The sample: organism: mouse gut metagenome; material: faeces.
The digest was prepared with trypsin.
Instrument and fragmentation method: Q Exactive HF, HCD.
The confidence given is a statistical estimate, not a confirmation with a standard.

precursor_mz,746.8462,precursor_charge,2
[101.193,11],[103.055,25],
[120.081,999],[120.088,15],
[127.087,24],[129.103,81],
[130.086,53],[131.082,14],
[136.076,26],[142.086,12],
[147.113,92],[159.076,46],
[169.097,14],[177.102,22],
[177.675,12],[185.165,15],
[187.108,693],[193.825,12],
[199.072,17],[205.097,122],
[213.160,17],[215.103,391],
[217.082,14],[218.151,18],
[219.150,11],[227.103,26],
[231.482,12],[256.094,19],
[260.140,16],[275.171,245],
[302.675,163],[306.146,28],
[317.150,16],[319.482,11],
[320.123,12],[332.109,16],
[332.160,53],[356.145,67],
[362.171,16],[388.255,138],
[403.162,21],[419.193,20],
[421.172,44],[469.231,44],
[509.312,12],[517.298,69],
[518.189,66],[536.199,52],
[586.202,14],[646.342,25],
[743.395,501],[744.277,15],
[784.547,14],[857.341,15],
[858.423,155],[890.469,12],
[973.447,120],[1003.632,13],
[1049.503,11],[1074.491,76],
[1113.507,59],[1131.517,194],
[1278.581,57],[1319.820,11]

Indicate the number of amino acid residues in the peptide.
Its length is 14 residues.

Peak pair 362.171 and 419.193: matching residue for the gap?
The residue matching the gap of 57.022 is glycine (G), residue mass 57.021.

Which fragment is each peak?
147.113 y1 +K
517.298 y5
646.342 y6 +E
743.395 y7 +P
858.423 y8 +D
973.447 y9 +D
1074.491 y10 +T
1131.517 y11 +G
1278.581 y12 +F
215.103 b2 +DV
362.171 b3 +F
419.193 b4 +G
129.103 y1-H2O
130.086 y1-NH3
1113.507 y11-H2O
187.108 a2
131.082 int. GT-CO
159.076 int. GT
177.102 int. FG-CO
199.072 int. TD-H2O
205.097 int. FG
217.082 int. TD
227.103 int. PE
306.146 int. FGT
332.109 int. TDD
421.172 int. FGTD
120.081 immonium F

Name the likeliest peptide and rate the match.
{"DVFGTDDPEAIGEK": "99%"}

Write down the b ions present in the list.
b2, b3 and b4.

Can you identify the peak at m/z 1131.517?
m/z 1131.517 represents y11, namely the last 11 residues (GTDDPEAIGEK), charge 1+.

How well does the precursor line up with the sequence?
Expected m/z 746.8437; deviation +3.3 ppm.